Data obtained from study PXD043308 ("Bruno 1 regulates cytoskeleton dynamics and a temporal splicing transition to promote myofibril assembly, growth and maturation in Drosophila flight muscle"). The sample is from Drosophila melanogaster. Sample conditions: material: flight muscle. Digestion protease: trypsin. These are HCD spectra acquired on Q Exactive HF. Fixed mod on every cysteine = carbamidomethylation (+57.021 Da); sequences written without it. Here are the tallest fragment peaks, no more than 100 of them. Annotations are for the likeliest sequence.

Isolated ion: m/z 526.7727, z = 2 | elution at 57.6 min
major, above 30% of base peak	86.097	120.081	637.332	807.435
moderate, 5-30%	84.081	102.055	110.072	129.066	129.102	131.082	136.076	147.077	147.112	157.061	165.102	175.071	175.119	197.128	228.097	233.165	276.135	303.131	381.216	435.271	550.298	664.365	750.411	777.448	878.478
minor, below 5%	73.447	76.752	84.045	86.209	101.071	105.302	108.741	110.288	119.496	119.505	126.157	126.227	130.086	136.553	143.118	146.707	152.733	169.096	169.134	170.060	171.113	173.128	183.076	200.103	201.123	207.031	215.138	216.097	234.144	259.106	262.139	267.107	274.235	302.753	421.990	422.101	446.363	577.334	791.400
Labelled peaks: 175.12 -> y_1 +R, 435.27 -> y_3 +LF, 550.30 -> y_4 +D, 637.33 -> y_5 +S, 750.41 -> y_6 +L, 807.44 -> y_7 +G, 878.48 -> y_8 +A, 175.07 -> b_2 +SS, 303.13 -> b_4 +AG, 157.06 -> b_2-H2O, 228.10 -> b_3-H2O, 147.08 -> a_2, 101.07 -> internal-AG-CO, 129.07 -> internal-AG, 143.12 -> internal-GL-CO, 171.11 -> internal-GL, 173.13 -> internal-LS-CO, 201.12 -> internal-LS, 216.10 -> internal-SAG, 86.10 -> imm(L/I), 120.08 -> imm(F)
Proposed peptide: SSAGLSDLFR (prob. 99%)
Elemental formula: C45H73N13O16
Monoisotopic mass: 1051.5298 Da
Backbone bonds with an ion: 7 of 9
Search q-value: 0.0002
Order not shown by the fragments: L8-F9